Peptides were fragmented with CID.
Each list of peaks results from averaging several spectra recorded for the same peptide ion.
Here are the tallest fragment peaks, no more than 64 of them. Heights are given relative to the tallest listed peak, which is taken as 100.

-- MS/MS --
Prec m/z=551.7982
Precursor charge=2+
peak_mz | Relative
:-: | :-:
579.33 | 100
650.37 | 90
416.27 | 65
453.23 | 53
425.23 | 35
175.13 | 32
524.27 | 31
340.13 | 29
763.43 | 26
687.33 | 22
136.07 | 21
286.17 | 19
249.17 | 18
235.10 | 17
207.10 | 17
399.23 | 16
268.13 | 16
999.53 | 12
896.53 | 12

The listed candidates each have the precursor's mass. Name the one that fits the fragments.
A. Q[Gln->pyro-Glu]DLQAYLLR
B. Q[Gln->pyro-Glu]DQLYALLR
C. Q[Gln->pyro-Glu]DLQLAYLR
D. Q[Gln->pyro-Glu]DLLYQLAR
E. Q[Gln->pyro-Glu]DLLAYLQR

Answer E: Q[Gln->pyro-Glu]DLLAYLQR.

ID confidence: high
Ions assigned: {"y3-NH3": 399.23, "y3": 416.27, "a4": 425.23, "b4": 453.23, "b5": 524.27, "y4": 579.33, "y5": 650.37, "b6": 687.33, "y6": 763.43}